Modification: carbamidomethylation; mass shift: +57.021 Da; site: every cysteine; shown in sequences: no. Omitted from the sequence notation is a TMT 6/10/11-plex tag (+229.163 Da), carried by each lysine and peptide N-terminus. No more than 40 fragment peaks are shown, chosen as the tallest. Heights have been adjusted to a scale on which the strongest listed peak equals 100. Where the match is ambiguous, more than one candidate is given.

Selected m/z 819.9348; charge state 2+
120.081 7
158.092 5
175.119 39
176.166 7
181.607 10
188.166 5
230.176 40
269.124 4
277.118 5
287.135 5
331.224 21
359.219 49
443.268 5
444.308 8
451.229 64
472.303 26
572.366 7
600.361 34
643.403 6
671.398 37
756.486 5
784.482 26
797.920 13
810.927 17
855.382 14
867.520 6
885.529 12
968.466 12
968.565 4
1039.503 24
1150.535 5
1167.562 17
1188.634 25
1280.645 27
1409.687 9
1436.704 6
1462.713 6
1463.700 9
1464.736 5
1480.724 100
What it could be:
  ELQALTTSDFER 99%
Modified residues: only the fixed ones | Monoisotopic mass: 1637.8464 Da | Error: +5.3 ppm | Intensity explained: 69% | Cleavages seen: 8 of 11 | From protein: ATP-dependent protease ATPase subunit HslU (hslU, P0A6H6) | Protein positions: 331-342 | Species: Escherichia coli | Precursor neutral mass: 1637.855 Da | Order not fixed by the main ion series: T7-D9, F10-E11
Explained peaks:
120.081 7 imm(F)
158.092 5 y1-NH3
175.119 39 y1
176.166 7 n/a
181.607 10 n/a
188.166 5 n/a
230.176 40 n/a
269.124 4 n/a
277.118 5 internal FE
287.135 5 y2-NH3
331.224 21 a1
359.219 49 b1
443.268 5 n/a
444.308 8 a2
451.229 64 y3
472.303 26 b2
572.366 7 a3
600.361 34 b3
643.403 6 n/a
671.398 37 b4
756.486 5 n/a
784.482 26 b5
797.920 13 n/a
810.927 17 precursor-H2O 2+
855.382 14 y7
867.520 6 b6-H2O
885.529 12 b6
968.466 12 y8
968.565 4 b7-H2O
1039.503 24 y9
1150.535 5 y10-NH3
1167.562 17 y10
1188.634 25 b9
1280.645 27 y11
1409.687 9 n/a
1436.704 6 n/a
1462.713 6 n/a
1463.700 9 n/a
1464.736 5 b11
1480.724 100 n/a

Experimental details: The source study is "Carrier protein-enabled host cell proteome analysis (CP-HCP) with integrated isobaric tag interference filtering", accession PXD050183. The sample was taken from Escherichia coli. Proteins were digested with trypsin. Peptides were fragmented with HCD and the spectra were recorded on Orbitrap Fusion.